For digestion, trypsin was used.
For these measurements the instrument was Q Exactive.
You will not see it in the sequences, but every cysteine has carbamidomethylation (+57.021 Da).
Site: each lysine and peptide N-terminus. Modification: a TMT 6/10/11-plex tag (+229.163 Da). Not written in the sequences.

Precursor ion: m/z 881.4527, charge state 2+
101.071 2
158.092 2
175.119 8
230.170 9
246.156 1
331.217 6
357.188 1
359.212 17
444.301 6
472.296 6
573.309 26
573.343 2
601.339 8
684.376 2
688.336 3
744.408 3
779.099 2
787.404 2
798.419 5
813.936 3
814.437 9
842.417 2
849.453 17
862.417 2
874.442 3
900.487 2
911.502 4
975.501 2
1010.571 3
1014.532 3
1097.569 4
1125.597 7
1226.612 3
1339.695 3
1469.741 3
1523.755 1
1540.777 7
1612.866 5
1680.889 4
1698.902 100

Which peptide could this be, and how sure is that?
EIEM[Oxidation]NLVDAQQAR (almost certain, 99%)

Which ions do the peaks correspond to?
{"175.119": "y1", "246.156": "y2", "573.309": "y5", "688.336": "y6", "787.404": "y7", "900.487": "y8", "1014.532": "y9", "359.212": "b1", "472.296": "b2", "601.339": "b3", "862.417": "b5", "975.501": "b6", "158.092": "y1-NH3", "357.188": "y3-NH3", "1097.569": "y10-CH4SO", "1226.612": "y11-CH4SO", "1339.695": "y12-CH4SO", "684.376": "b4-CH4SO", "798.419": "b5-CH4SO", "911.502": "b6-CH4SO", "1010.571": "b7-CH4SO", "1125.597": "b8-CH4SO", "331.217": "a1", "444.301": "a2", "573.343": "a3", "849.453": "p-CH4SO++", "101.071": "Q immonium", "230.170": "cleaved tag"}